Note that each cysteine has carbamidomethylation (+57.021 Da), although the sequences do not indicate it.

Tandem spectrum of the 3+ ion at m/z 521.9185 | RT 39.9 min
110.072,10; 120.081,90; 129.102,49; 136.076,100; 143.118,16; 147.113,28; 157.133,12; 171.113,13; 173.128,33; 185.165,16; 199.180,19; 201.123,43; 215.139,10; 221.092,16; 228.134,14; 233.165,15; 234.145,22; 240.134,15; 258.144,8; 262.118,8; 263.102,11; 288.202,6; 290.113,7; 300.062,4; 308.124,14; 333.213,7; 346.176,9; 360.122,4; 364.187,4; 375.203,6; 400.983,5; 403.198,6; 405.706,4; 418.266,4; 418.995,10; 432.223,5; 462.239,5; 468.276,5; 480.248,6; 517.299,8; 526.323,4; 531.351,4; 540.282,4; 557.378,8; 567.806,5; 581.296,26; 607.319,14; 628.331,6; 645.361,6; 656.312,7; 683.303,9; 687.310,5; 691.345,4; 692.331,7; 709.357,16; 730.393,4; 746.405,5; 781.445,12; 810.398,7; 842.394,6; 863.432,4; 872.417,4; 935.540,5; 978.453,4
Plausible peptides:
- YGSLFDATQTM[Oxidation]VSK: very strong, 99%
Calculated mass: 1562.7287 Da; Explained intensity: 68%; Bonds covered: 10 of 13; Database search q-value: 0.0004; Observed mass: 1562.734 Da
Assigned peaks:
  120.081 F immonium
  129.102 y1-H2O
  136.076 Y immonium
  147.113 y1
  173.128 int SL-CO
  201.123 int SL
  221.092 b2
  234.145 y2
  240.134 int GSL-H2O
  258.144 int GSL
  263.102 int FD
  290.113 b3-H2O
  308.124 b3
  333.213 y3
  346.176 y6-H2O 2+
  403.198 b4-H2O
  405.706 y7 2+
  462.239 y4-H2O
  480.248 y4
  517.299 y5-CH4SO
  581.296 y5
  645.361 y6-CH4SO
  683.303 b6
  691.345 y6-H2O
  692.331 y6-NH3
  709.357 y6
  746.405 y7-CH4SO
  810.398 y7
  863.432 y8-H2O
  978.453 y9-H2O

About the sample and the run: The proteins underwent trypsin digestion. The measurements were made on Q Exactive HF.